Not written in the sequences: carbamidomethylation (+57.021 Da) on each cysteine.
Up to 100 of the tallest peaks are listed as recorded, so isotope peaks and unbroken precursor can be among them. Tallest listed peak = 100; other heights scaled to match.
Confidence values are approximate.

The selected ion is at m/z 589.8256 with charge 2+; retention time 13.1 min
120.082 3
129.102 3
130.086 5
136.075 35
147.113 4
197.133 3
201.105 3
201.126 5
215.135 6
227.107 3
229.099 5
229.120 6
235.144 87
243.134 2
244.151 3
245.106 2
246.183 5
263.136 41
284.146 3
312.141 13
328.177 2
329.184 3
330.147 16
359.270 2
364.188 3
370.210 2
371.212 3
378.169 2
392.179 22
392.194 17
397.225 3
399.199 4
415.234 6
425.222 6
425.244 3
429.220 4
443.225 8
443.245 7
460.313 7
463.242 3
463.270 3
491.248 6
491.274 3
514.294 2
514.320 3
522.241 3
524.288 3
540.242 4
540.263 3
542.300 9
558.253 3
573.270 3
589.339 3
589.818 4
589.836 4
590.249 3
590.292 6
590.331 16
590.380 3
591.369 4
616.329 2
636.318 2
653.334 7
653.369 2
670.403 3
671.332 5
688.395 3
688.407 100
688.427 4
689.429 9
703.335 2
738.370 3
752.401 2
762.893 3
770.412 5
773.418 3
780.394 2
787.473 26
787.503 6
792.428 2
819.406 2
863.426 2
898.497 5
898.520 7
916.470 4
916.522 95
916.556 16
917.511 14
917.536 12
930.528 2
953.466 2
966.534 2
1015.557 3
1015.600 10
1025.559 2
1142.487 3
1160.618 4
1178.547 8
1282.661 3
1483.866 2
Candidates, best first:
1. YVEVPMTIVK (99%)
PTMs: none
Calculated mass: 1177.6417 Da
Precursor error: -4.3 ppm
Backbone bonds with an ion: 8 of 9
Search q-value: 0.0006
Measured neutral mass: 1177.637 Da
Residues the ladder does not order: P5-M6
Peak labels: 129.102 [y1-18] | 130.086 [y1-17] | 136.075 [Imm-Y] | 147.113 [y1] | 201.105 [int(PM-28)] | 201.126 [int(VE-28)] | 229.099 [int(PM)] | 229.120 [int(VE)] | 235.144 [a2] | 246.183 [y2] | 263.136 [b2] | 330.147 [int(PMT)] | 359.270 [y3] | 364.188 [a3] | 392.179 [b3] | 429.220 [int(VPMT)] | 460.313 [y4] | 491.248 [b4] | 542.300 [int(PMTIV)] | 670.403 [y6-18] | 688.407 [y6] | 787.473 [y7] | 898.497 [y8-18] | 916.522 [y8] | 1015.600 [y9]

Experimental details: Sample origin: Strongyloides stercoralis. Sample conditions: material: infective third-stage larvae (iL3); time: 3 days agar plate culture; extract: RapiGest SF in TEAB lysate, tryptic digest. Proteins were subjected to digestion with trypsin. The instrument in this experiment was TripleTOF 5600.